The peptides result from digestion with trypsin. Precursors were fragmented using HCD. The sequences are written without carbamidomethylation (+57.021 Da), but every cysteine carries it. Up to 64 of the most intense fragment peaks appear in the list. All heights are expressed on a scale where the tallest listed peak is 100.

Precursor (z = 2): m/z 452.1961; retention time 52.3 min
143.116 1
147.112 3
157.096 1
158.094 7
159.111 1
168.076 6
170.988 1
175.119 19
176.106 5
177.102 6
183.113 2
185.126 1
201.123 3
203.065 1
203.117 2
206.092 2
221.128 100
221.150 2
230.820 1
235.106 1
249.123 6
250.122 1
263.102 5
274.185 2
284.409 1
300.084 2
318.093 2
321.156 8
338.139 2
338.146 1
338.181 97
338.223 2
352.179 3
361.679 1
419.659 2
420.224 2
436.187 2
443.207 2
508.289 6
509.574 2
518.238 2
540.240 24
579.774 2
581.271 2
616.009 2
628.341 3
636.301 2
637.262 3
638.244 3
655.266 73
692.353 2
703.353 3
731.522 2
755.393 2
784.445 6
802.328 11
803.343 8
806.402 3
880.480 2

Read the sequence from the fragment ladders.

Precursor m/z 452.1961, charge 2+, neutral mass 902.378 Da.

y series, C-terminal residue first, counted from water plus a proton (19.018):
y1 175.119: +156.101 = R
y2 338.181: +163.062 = Y
y4 540.240: +202.059 = a gap that may be A + M, or D + S (this step gives no order)
y5 655.266: +115.026 = D
y6 802.328: +147.062 = F
Spacing between the final y ion and MH+: 101.06 = T

These steps get as far as TFD<202.059>YR, leaving the gaps open.

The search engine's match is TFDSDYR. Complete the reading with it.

202.059 Da is SD, whose residues add up to 202.059.
Whole peptide: calculated 902.377 Da, measured 902.378.

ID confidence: confident, 99%
Matched peaks: 221.128 = a2; 338.181 = y2; 655.266 = y5; 540.240 = y4; 175.119 = y1; 802.328 = y6; 321.156 = y2-NH3; 158.094 = y1-NH3; 249.123 = b2; 263.102 = int(FD); 638.244 = y5-NH3; 637.262 = y5-H2O; 300.084 = int(DSD-H2O); 318.093 = int(DSD); 203.065 = int(DS); 235.106 = int(FD-CO)